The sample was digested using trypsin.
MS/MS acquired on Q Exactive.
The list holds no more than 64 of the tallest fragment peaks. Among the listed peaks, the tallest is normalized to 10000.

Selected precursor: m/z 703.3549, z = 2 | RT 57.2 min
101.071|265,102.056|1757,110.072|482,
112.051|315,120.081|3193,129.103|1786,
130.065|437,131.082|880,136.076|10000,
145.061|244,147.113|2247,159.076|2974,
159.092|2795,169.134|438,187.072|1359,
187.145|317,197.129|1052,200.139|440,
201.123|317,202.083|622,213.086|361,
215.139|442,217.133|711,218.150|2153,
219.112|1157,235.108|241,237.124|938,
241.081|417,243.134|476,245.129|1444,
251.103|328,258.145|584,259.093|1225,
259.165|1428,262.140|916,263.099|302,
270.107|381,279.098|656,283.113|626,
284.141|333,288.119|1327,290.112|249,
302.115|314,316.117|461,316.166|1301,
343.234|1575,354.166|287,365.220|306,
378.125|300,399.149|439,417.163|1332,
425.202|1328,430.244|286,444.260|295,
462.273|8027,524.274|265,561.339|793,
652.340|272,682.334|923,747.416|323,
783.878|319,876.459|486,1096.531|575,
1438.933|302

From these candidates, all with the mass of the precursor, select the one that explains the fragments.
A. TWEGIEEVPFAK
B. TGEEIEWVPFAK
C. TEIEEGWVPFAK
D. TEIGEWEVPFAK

The peptide is TGEEIEWVPFAK (B).

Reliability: very high, 99%
Peak labels:
  102.056 Imm-E
  120.081 Imm-F
  129.103 y1-H2O
  131.082 a2
  147.113 y1
  159.076 b2
  159.092 Imm-W
  169.134 internal-VP-CO
  187.072 internal-GE
  197.129 internal-VP
  200.139 y2-H2O
  201.123 y2-NH3
  215.139 internal-EI-CO
  217.133 internal-PF-CO
  218.150 y2
  219.112 internal-FA
  241.081 internal-EE-H2O
  243.134 internal-EI
  245.129 internal-PF
  259.093 internal-EE
  270.107 b3-H2O
  288.119 b3
  316.166 internal-PFA
  365.220 y3
  399.149 b4-H2O
  417.163 b4
  444.260 y4-H2O
  462.273 y4
  561.339 y5
  747.416 y6
  876.459 y7